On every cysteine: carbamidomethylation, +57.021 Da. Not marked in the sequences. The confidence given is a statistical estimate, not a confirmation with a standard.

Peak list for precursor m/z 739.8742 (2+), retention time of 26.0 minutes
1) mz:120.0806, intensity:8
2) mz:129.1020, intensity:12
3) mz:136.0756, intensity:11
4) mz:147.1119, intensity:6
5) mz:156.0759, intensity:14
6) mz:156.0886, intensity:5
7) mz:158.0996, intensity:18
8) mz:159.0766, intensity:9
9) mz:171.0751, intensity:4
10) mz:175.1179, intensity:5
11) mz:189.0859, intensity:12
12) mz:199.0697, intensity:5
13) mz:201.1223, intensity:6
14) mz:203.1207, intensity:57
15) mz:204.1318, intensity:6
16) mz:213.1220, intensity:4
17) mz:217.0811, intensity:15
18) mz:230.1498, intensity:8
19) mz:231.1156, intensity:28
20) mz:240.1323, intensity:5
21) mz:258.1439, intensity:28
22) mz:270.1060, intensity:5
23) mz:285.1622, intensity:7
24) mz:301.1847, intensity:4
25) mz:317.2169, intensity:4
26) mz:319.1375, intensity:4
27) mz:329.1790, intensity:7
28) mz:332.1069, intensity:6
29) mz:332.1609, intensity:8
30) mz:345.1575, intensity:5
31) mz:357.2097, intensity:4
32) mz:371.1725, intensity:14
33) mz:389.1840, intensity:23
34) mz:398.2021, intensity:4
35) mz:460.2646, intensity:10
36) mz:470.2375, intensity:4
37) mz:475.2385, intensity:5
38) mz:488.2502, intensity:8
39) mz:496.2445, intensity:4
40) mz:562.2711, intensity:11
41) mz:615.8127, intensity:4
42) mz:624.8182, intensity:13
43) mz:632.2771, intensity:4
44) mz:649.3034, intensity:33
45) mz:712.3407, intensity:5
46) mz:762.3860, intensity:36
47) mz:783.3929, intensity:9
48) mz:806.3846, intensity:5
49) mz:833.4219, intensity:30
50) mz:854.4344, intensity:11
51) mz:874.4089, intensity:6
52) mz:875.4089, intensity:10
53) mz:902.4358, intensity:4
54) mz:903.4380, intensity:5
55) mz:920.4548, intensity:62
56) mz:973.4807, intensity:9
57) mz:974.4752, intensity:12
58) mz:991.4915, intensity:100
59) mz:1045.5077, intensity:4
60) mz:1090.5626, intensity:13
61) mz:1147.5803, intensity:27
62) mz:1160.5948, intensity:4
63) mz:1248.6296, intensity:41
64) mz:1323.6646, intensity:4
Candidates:
1. MVTGVASALSSRYH (0.99)
Modified residues: none
Mass error: -0.6 ppm
Matched intensity: 75%
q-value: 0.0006
From protein: Hemoglobin subunit gamma-2 (HBG2, P69892)
Organism: Homo sapiens
Stretches of unproven order: M1-V2
Fragment matches: 991.4915 y9+, 920.4548 y8+, 203.1207 a2+, 1248.6296 y12+, 762.3860 y6+, 649.3034 y5+, 833.4219 y7+, 258.1439 internal VTG, 231.1156 b2+, 1147.5803 y11+, 389.1840 b4+, 156.0759 y1+, 371.1725 b4-H2O+, 1090.5626 y10+, 624.8182 y12++, 562.2711 y4+, 136.0756 Y immonium, 973.4807 y9-H2O+, 159.0766 internal TG, 488.2502 b5+, 332.1609 b3+, 329.1790 internal TGVA, 201.1223 internal VT, 240.1323 internal VTG-H2O, 903.4380 y8-H2O+ M+1, 475.2385 y3+, 1160.5948 b12+, 1323.6646 b13+, 357.2097 internal VTGV, 470.2375 b5-H2O+, 496.2445 y9++, 902.4358 y8-H2O+, 632.2771 y5-NH3+, 319.1375 y2+, 615.8127 y12-H2O++

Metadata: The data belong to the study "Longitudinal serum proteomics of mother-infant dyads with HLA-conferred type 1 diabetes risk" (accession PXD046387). The sample was taken from Homo sapiens. The digest was prepared with trypsin. Data were collected with HCD fragmentation on Q Exactive HF.